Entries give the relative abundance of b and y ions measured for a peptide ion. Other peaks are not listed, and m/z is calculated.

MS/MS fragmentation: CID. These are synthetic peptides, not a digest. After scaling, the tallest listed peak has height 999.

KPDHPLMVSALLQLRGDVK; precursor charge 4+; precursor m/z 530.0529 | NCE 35
715.41 | 999 y13 2+
715.89 | 999 b13 2+
624.68 | 611 b17 3+
663.70 | 490 y18 3+
600.36 | 481 y11 2+
521.32 | 427 y9 2+
246.18 | 426 y2
649.89 | 398 y12 2+
547.32 | 382 y15 3+
595.32 | 343 b11 2+
478.24 | 293 b4
459.75 | 288 b8 2+
651.87 | 224 b12 2+
344.69 | 194 b6 2+
515.29 | 178 b14 3+
410.21 | 160 b7 2+
503.26 | 160 b9 2+
567.33 | 142 b15 3+
556.84 | 121 y10 2+
538.78 | 111 b10 2+
771.96 | 105 y14 2+
772.44 | 105 b14 2+
657.70 | 77 b18 3+
820.48 | 61 y15 2+
464.78 | 56 y8 2+
687.41 | 55 y6
819.42 | 48 b7
477.28 | 48 y13 3+
688.38 | 47 b6
631.35 | 44 y17 3+
433.60 | 41 y12 3+
575.29 | 35 b5
936.51 | 29 b17 2+
928.56 | 25 y8
288.15 | 24 b5 2+
918.49 | 24 b8
418.23 | 21 y4
400.58 | 20 y11 3+
574.33 | 20 y5
889.01 | 20 y16 2+
815.47 | 18 y7
593.01 | 18 y16 3+
397.22 | 18 b11 3+
361.21 | 17 y3
226.15 | 15 b2
408.24 | 14 y7 2+
1076.56 | 13 b10
272.50 | 13 y7 3+
310.19 | 10 y8 3+
946.52 | 9 y17 2+
341.18 | 9 b3
1189.64 | 8 b11
273.81 | 8 b7 3+
1005.52 | 7 b9
879.00 | 6 b16 2+
239.62 | 6 b4 2+
171.09 | 5 b3 2+
181.11 | 4 y3 2+
1302.72 | 3 b12
229.81 | 2 y6 3+
230.13 | 2 b6 3+
1199.71 | 2 y11
192.12 | 2 y5 3+
850.49 | 1 b15 2+
986.05 | 1 b18 2+
995.05 | 1 y18 2+
1298.78 | 1 y12

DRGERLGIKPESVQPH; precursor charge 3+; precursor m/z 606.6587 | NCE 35
783.42 | 999 b14 2+
784.41 | 303 b7
253.13 | 104 y2
719.39 | 89 b13 2+
513.30 | 48 b9 2+
626.34 | 44 b11 2+
517.79 | 36 y9 2+
831.95 | 25 b15 2+
567.29 | 24 y5
546.30 | 23 y10 2+
561.82 | 23 b10 2+
793.38 | 18 y7
458.20 | 15 b4
364.20 | 15 b6 2+
696.33 | 13 y6
680.89 | 12 y12 2+
669.86 | 11 b12 2+
449.25 | 10 b8 2+
397.20 | 7 y7 2+
614.30 | 6 b5
461.24 | 6 y8 2+
480.26 | 6 y4
272.14 | 6 b2
381.19 | 6 y3
392.71 | 3 b7 2+
745.41 | 3 y13 2+
897.49 | 3 b8
329.16 | 3 b3
307.65 | 2 b5 2+
921.48 | 2 y8
1025.59 | 2 b9
284.15 | 1 y5 2+
1091.58 | 1 y10
1204.67 | 1 y11
191.10 | 1 y3 2+
1122.64 | 1 b10
1338.71 | 1 b12
1034.56 | 1 y9

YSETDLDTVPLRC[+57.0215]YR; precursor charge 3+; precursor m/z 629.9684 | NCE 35
819.40 | 999 y13 2+
754.88 | 562 y12 2+
862.92 | 450 y14 2+
590.30 | 193 y9 2+
532.79 | 186 y8 2+
704.36 | 138 y11 2+
646.84 | 117 y10 2+
251.10 | 94 b2
432.73 | 84 y6 2+
596.22 | 40 b5
482.26 | 33 y7 2+
481.19 | 31 b4
824.33 | 20 b7
380.15 | 20 b3
709.30 | 13 b6
498.21 | 5 y3
327.66 | 5 y4 2+
384.20 | 4 y5 2+
925.38 | 3 b8
1024.45 | 3 b9
857.39 | 2 b14 2+
775.86 | 2 b13 2+
338.18 | 1 y2
767.40 | 1 y5
963.52 | 1 y7
1064.57 | 1 y8
1234.58 | 1 b11

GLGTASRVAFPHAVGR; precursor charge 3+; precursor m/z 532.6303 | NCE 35
713.39 | 999 y14 2+
636.36 | 229 y6
634.35 | 203 y12 2+
318.68 | 194 y6 2+
402.25 | 157 y4
960.53 | 151 b10
598.84 | 105 y11 2+
555.32 | 98 y10 2+
597.82 | 90 b12 2+
270.16 | 82 y5 2+
684.88 | 77 y13 2+
539.30 | 73 y5
813.46 | 67 b9
480.77 | 54 b10 2+
742.42 | 51 b8
633.34 | 47 b13 2+
682.88 | 44 b14 2+
783.43 | 43 y7
392.22 | 39 y7 2+
487.25 | 37 b6
331.21 | 37 y3
407.23 | 27 b9 2+
171.11 | 25 b2
400.22 | 25 b5
427.74 | 22 y8 2+
643.35 | 20 b7
329.18 | 20 b4
228.13 | 17 b3
477.27 | 16 y9 2+
854.46 | 14 y8
711.39 | 11 b15 2+
232.14 | 7 y2
175.12 | 7 y1
166.11 | 6 y3 2+
322.18 | 3 b7 2+
953.53 | 3 y9
1109.63 | 3 y10
529.29 | 2 b11 2+
1057.58 | 1 b11
1194.64 | 1 b12

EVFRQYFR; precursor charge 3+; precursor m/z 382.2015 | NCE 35
322.19 | 999 y2
485.25 | 246 y3
385.21 | 240 y5 2+
458.74 | 140 y6 2+
613.31 | 100 y4
243.13 | 62 y3 2+
175.12 | 29 y1
532.29 | 24 b4
229.12 | 22 b2
161.60 | 12 y2 2+
508.28 | 7 y7 2+
660.35 | 1 b5

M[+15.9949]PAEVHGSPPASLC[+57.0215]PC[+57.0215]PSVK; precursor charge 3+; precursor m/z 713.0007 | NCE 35
687.35 | 999 y6
656.82 | 942 y12 2+
847.38 | 548 y7
825.36 | 509 b8
645.81 | 303 b13 2+
725.83 | 298 b14 2+
589.27 | 178 b12 2+
545.75 | 169 b11 2+
424.19 | 127 y7 2+
681.30 | 122 b6
960.46 | 117 y8
1047.50 | 109 y9
344.18 | 91 y6 2+
995.94 | 91 b19 2+
1090.50 | 80 b11
430.27 | 80 y4
1215.59 | 70 y11
590.30 | 67 y5
1290.61 | 60 b13
316.13 | 59 b3
1177.53 | 56 b12
911.43 | 55 y17 2+
480.74 | 53 y8 2+
854.37 | 53 b16 2+
608.30 | 49 y11 2+
946.95 | 46 y18 2+
922.41 | 44 b9
1118.53 | 42 y10
510.23 | 40 b10 2+
461.71 | 39 b9 2+
738.32 | 37 b7
413.18 | 32 b8 2+
1450.65 | 31 b14
559.77 | 24 y10 2+
524.25 | 23 y9 2+
445.18 | 22 b4
245.10 | 18 b2
774.35 | 16 b15 2+
369.67 | 15 b7 2+
246.18 | 14 y2
341.15 | 13 b6 2+
544.24 | 11 b5
1312.64 | 10 y12
1019.46 | 8 b10

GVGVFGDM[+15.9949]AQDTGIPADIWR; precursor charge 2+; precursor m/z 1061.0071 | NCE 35
757.40 | 999 y6
1364.62 | 351 b14
1028.55 | 191 y9
904.92 | 147 y16 2+
927.50 | 80 y8
1143.58 | 60 y10
474.28 | 43 y3
1271.64 | 42 y11
1093.46 | 42 b11
572.29 | 42 y10 2+
978.43 | 40 b10
589.31 | 36 y4
1661.76 | 33 y15
1489.71 | 33 y13
1194.51 | 32 b12
1342.68 | 30 y12
1760.82 | 27 b18
361.20 | 26 y2
982.96 | 25 y18 2+
870.48 | 22 y7
1647.73 | 21 b17
1251.53 | 21 b13
1808.83 | 20 y16
1032.50 | 18 y19 2+
1604.74 | 18 y14
831.38 | 16 y15 2+
1946.90 | 15 b19
954.45 | 14 y17 2+
660.35 | 13 y5
632.30 | 13 b7
850.38 | 13 b9
1532.70 | 12 b16
779.34 | 9 b8
745.36 | 9 y13 2+
802.87 | 8 y14 2+
1461.67 | 8 b15
460.26 | 5 b5
636.32 | 4 y11 2+
517.28 | 4 b6
313.19 | 3 b4
1964.92 | 1 y18
1907.90 | 1 y17

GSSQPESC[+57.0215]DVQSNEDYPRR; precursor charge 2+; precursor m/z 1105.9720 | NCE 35
591.34 | 999 y4
1263.61 | 616 y10
1620.61 | 547 b15
813.35 | 266 y13 2+
948.34 | 177 b9
926.40 | 153 y15 2+
1262.50 | 151 b12
949.45 | 103 y7
1033.95 | 93 y17 2+
1036.48 | 75 y8
632.31 | 74 y10 2+
1047.40 | 72 b10
706.36 | 72 y5
1175.46 | 48 b11
990.43 | 47 y16 2+
428.27 | 43 y3
1505.58 | 35 b14
833.31 | 31 b8
1625.70 | 30 y13
1164.54 | 28 y9
673.28 | 26 b7
586.25 | 25 b6
1378.63 | 22 y11
835.41 | 18 y6
1376.54 | 18 b13
769.84 | 15 y12 2+
331.22 | 12 y2
1783.67 | 9 b16
582.77 | 9 y9 2+
457.20 | 7 b5
1538.67 | 6 y12
877.87 | 4 y14 2+
1851.79 | 4 y15
360.15 | 3 b4
1754.74 | 2 y14